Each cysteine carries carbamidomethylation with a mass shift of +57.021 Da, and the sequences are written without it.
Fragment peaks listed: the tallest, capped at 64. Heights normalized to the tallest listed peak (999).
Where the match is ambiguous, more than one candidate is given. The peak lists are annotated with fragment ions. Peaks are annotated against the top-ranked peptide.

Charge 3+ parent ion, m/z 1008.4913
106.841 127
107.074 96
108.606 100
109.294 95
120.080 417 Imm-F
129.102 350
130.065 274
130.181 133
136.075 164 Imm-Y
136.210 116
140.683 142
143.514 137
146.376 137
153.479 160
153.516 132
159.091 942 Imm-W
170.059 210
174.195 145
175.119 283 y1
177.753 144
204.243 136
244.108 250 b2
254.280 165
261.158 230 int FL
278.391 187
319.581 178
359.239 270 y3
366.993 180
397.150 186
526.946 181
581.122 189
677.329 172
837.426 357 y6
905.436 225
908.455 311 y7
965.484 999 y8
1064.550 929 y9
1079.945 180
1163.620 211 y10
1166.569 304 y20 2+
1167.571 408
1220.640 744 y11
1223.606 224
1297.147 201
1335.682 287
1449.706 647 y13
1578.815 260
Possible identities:
  WGSTFLFTDIDYKNDGVVGAYWEIAR (high)
Calculated mass: 3022.4501 Da
Precursor error: +0.6 ppm
Observed mass: 3022.452 Da

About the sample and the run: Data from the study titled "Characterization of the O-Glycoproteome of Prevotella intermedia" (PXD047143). The sample analysed here came from Prevotella intermedia ATCC 25611 = DSM 20706. Recorded for this sample: strain: ATCC 25611. Digested with trypsin. Measured on Orbitrap Fusion Lumos.